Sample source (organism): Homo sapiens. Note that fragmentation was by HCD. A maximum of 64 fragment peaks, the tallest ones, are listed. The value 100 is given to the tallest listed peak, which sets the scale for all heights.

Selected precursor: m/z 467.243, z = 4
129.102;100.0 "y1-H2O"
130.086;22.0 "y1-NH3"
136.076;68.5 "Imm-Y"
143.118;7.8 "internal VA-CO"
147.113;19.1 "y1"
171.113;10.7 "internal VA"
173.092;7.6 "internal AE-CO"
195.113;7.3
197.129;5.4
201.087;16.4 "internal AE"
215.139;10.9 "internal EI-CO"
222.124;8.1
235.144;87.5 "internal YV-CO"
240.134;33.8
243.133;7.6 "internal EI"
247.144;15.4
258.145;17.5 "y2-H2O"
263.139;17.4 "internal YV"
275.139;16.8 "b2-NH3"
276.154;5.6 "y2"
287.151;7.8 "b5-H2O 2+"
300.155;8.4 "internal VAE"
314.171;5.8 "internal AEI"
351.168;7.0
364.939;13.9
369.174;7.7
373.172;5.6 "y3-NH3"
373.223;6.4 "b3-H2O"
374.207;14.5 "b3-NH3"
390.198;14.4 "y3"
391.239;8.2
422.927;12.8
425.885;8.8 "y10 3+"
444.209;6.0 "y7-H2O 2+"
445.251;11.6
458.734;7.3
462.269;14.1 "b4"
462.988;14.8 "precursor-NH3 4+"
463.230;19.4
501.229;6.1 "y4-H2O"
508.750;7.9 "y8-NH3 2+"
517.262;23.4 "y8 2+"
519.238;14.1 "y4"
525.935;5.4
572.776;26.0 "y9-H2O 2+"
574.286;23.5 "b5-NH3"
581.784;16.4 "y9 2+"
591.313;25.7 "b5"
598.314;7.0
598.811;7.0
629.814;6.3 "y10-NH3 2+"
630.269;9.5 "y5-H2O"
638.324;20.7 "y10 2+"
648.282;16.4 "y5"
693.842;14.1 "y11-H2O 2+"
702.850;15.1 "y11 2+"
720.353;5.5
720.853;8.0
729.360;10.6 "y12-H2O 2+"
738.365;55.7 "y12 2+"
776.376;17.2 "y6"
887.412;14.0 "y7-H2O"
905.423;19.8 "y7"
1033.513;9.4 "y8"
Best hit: KYVAEIEKEKEENEK
Confidence in the match: 99%
Mods: none
Calculated mass: 1864.9418 Da
From protein: Proteasome subunit alpha type-7 (PSMA7, O14818)
Organism: Homo sapiens
Residues the ladder does not order: K1-V3